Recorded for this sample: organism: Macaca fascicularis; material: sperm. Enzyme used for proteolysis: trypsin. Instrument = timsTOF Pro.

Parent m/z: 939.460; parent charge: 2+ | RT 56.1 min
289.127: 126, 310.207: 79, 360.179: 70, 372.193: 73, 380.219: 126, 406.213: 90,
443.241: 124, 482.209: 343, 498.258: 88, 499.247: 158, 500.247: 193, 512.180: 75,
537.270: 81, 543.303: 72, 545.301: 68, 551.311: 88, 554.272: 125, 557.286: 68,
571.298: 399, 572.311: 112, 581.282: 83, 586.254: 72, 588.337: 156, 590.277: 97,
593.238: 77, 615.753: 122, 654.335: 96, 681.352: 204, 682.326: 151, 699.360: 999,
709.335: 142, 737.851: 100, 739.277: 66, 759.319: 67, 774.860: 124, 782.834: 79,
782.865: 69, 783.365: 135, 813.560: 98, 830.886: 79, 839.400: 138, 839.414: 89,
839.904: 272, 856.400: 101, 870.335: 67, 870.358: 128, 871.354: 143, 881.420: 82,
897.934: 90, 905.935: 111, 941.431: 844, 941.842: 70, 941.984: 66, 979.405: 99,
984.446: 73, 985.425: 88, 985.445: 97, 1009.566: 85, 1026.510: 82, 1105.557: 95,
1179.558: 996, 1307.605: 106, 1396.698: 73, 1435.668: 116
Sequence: TVIEQQPVLC(cam)EVFC(cam)R [99%]
Calculated monoisotopic mass: 1876.9175 Da
Residues the ladder does not order: T1-V2, P7-L9, C10-E11, F13-R15
Fragment matches: y3 (482.209); y4 (581.282); y6 (870.358); y9 (1179.558); y9++ (590.277); y10 (1307.605); y11 (1435.668); y12++ (782.865); y13++ (839.414); b4 (443.241); b5 (571.298); b6 (699.360); b12 (1396.698); y11-H2O++ (709.335); y13-NH3++ (830.886); b5-NH3 (554.272); b6-H2O (681.352); b6-NH3 (682.326); PVL internal (310.207); IEQQ internal (499.247)